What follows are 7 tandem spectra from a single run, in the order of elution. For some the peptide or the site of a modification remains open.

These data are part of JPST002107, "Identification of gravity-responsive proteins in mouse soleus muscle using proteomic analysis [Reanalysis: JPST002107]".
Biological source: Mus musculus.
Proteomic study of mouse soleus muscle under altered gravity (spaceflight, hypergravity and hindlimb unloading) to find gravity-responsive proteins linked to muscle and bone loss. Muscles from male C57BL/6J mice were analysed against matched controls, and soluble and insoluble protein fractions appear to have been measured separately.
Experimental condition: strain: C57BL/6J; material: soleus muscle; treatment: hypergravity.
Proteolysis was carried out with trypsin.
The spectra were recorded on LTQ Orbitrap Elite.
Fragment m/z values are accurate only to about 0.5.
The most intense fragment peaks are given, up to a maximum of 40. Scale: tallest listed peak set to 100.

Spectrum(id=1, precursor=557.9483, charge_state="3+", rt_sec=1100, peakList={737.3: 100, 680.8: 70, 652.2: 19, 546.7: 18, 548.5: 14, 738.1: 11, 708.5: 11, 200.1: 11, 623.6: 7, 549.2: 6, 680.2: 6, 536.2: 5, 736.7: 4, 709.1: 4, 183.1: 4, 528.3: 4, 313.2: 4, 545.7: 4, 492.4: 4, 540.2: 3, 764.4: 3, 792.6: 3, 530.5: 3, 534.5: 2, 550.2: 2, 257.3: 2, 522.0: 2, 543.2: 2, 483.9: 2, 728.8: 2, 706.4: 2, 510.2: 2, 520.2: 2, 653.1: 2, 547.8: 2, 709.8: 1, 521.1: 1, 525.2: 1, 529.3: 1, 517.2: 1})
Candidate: AQIGGPEAGK(cam)SEQSGAK
Est. probability: 30%
Identified fragments:
* 183.1 = b2-17
* 200.1 = b2
* 257.3 = y3-18
* 313.2 = b3
* 534.5 = y16^3
* 623.6 = y12^2
* 652.2 = y13^2
* 680.8 = y14^2
* 737.3 = y15^2
* 764.4 = b9-17

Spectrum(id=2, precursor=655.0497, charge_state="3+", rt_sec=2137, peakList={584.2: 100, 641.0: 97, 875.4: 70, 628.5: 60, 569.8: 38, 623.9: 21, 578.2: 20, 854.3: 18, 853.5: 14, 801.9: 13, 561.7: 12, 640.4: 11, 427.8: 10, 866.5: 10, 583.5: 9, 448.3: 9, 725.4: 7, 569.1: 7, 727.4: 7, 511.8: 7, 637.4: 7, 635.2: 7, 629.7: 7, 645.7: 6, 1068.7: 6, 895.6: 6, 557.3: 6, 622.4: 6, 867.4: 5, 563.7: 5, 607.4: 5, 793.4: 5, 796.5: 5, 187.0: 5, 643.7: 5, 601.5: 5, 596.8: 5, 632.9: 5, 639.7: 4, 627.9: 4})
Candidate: no peptide assigned

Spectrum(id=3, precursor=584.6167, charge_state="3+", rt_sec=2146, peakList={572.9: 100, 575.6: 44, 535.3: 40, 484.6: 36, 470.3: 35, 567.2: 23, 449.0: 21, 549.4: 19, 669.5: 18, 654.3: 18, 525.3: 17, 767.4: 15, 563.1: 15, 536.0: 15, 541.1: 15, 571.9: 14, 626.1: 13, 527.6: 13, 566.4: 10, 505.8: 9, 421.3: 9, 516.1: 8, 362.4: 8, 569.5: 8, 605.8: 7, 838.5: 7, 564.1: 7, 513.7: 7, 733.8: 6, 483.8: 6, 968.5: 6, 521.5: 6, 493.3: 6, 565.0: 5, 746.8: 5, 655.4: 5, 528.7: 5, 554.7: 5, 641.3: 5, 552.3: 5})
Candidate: unassigned

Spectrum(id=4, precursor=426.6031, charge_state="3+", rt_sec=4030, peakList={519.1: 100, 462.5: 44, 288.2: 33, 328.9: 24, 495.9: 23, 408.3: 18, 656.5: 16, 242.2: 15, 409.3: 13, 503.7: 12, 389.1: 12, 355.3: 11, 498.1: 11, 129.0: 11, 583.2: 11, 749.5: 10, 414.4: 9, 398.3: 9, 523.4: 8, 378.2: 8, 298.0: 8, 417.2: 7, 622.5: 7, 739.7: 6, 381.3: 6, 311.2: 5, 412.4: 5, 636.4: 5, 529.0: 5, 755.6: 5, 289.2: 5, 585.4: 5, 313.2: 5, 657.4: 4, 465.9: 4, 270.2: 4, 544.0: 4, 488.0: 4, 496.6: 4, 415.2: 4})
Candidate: LKLPAVVT(-h2o)ADLR
Est. probability: 50%
Runners-up: LKLPAVVTAD(-h2o)LR (40%)
Identified fragments for the leading candidate:
* 242.2 = b2
* 270.2 = y2-18
* 288.2 = y2
* 328.9 = y6^2
* 355.3 = b3
* 378.2 = y7^2
* 389.1 = y11^3
* 462.5 = y9^2
* 495.9 = b10^2
* 519.1 = y10^2
* 523.4 = b5
* 583.2 = y11^2
* 622.5 = b6
* 656.5 = y6
* 657.4 = y6 M+1
* 755.6 = y7

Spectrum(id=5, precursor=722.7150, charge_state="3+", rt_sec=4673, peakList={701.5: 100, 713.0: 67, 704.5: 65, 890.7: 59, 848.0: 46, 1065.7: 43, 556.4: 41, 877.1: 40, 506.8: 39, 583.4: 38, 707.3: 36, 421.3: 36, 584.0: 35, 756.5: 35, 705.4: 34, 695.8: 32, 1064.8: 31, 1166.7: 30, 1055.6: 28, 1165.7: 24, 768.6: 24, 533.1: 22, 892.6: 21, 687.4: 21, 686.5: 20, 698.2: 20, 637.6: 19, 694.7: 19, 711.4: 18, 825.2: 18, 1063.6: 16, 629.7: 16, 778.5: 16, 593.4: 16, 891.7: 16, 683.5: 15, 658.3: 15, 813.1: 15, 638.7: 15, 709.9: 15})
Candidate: RAKDINQE(cam)VYNFLATAGAK
Est. probability: 15%
Runners-up: (cam)-RAKDINQEVYNFLATAGAK (10%); RAK(cam)DINQEVYNFLATAGAK (5%)
Identified fragments for the leading candidate:
* 506.8 = b8^2
* 556.4 = b9^2
* 694.7 = b11^2
* 768.6 = b12^2
* 778.5 = y8
* 825.2 = b13^2
* 892.6 = y9
* 1055.6 = y10

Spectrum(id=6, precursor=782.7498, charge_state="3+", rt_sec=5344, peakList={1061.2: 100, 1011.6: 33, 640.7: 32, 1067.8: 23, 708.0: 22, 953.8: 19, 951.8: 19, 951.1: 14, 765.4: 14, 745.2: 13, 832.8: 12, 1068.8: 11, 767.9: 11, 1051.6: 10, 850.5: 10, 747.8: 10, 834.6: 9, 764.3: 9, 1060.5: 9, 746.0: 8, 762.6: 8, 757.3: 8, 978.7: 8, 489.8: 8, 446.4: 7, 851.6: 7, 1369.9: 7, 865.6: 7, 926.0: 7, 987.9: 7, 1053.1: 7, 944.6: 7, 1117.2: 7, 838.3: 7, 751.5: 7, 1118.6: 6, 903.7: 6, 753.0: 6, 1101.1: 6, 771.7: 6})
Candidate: ILVDLERLDWDKAW(diox)DVTVK
Est. probability: 35%
Identified fragments:
* 446.4 = y4
* 489.8 = y8^2
* 640.7 = y10^2
* 762.6 = y6-17
* 832.8 = y13^2
* 850.5 = y7
* 944.6 = y15-18^2
* 951.1 = b15^2
* 953.8 = y15^2
* 978.7 = y8
* 1060.5 = y17^2
* 1067.8 = b9
* 1068.8 = b9 M+1
* 1117.2 = y18^2

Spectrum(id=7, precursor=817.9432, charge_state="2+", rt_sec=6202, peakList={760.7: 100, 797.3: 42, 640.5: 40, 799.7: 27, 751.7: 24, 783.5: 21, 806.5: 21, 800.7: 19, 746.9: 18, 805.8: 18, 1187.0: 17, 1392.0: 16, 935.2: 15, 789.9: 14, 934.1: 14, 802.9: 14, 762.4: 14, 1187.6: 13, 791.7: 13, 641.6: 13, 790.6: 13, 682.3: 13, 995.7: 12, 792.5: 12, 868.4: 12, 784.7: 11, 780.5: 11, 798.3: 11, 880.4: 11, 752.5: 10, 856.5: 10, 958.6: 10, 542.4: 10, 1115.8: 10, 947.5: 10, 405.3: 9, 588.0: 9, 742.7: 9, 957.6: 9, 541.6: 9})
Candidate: (cam)-LKEIVTNFLAGFEP
Est. probability: 35%
Identified fragments:
* 541.6 = b4
* 640.5 = b5
* 641.6 = b5 M+1
* 760.7 = b13^2
* 780.5 = y7
* 995.7 = y9
* 1115.8 = b9
* 1187.0 = b10